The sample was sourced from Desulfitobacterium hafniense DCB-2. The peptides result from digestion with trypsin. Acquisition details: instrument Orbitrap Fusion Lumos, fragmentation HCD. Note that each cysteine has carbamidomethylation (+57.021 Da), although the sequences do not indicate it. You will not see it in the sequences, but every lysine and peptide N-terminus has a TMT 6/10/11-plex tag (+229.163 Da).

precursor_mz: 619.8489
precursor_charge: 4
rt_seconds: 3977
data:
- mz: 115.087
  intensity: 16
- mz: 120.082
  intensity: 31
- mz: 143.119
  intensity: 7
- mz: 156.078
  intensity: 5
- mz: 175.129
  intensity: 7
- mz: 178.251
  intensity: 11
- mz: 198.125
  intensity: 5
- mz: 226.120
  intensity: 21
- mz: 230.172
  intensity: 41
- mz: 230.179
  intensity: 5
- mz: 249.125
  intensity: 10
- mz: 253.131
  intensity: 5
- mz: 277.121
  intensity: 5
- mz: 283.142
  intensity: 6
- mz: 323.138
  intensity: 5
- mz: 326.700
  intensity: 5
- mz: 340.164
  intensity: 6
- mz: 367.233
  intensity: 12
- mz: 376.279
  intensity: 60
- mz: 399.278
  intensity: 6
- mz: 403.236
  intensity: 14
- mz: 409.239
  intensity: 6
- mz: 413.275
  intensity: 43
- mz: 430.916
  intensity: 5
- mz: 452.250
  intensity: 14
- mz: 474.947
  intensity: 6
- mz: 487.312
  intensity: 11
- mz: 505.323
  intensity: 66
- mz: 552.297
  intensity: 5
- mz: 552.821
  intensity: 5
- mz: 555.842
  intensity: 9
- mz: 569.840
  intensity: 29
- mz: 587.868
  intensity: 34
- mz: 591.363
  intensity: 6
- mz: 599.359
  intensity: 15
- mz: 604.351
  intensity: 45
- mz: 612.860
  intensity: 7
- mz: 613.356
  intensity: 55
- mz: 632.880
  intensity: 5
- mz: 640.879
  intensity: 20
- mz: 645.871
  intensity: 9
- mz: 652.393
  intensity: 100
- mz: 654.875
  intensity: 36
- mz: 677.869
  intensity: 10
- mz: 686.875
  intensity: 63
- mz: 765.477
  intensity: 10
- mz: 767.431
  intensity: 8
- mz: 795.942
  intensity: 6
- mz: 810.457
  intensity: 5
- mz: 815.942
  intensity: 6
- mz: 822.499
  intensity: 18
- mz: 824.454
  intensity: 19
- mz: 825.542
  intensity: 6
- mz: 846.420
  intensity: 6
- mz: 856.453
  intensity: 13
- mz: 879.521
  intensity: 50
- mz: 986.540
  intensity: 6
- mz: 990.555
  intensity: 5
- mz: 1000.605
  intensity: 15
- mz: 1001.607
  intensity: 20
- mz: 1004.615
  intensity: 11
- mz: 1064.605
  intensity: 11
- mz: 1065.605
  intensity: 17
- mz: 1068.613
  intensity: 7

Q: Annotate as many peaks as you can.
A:
652.393,y3
505.323,y2
686.875,b8 2+
376.279,y1
613.356,b7 2+
879.521,y6
604.351,b7-H2O 2+
413.275,b3 2+
230.172,intact tag
120.082,imm F
569.840,b6 2+
226.120,int PQ
822.499,y5
403.236,y5-NH3 2+
856.453,b12 2+
367.233,b1
487.312,y2-H2O
765.477,y4
249.125,int FE-CO
677.869,b8-H2O 2+
409.239,b7 3+
825.542,b3
283.142,int PQG
340.164,int PQGG
198.125,int PQ-CO
277.121,int FE
552.297,b11 3+
326.700,y3 2+
990.555,y7-NH3
552.821,y8 2+

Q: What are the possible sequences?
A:
- HTKPSQ(deam)SM(ox)PQGGIFEK [95%]

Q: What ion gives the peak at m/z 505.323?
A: Identity of m/z 505.323: y2 - the last 2 residues (EK), charge 1+.

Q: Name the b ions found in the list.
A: b1, b3, b6, b7, b8, b11 and b12.

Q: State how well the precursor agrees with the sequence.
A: Calculated m/z: 619.8423; error: +10.7 ppm.